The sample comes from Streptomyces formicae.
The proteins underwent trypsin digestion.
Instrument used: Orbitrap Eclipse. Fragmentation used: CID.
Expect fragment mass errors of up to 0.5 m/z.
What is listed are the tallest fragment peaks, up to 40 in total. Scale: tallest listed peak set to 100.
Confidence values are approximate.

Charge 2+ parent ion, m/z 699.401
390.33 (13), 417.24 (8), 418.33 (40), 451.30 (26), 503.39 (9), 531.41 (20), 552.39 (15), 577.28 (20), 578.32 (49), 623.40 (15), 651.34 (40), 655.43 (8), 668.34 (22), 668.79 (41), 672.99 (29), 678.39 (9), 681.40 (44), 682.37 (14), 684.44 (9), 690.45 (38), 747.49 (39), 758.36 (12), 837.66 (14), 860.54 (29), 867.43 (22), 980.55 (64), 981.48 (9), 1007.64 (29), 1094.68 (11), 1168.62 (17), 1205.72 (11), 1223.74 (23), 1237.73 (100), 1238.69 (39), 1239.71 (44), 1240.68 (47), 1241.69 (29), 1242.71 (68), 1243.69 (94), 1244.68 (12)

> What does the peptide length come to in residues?
9 amino acid residues.

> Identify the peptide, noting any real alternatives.
[TMTpro]-ILSELFSER (0.99)

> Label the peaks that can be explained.
a1: 390.33
b1: 418.33
a2: 503.39
b2: 531.41
y5: 651.34
precursor-H2O++: 690.45
b4: 747.49
b5: 860.54
y7: 867.43
y8: 980.55
y8 iso1: 981.48
b6: 1007.64
b7: 1094.68
b8-H2O: 1205.72
b8: 1223.74

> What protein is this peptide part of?
NsdA (J4032_08285, A0ABY3WL75), residues 72 to 80 (other genes whose proteins hold it: 1).

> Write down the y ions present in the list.
y5, y7 and y8.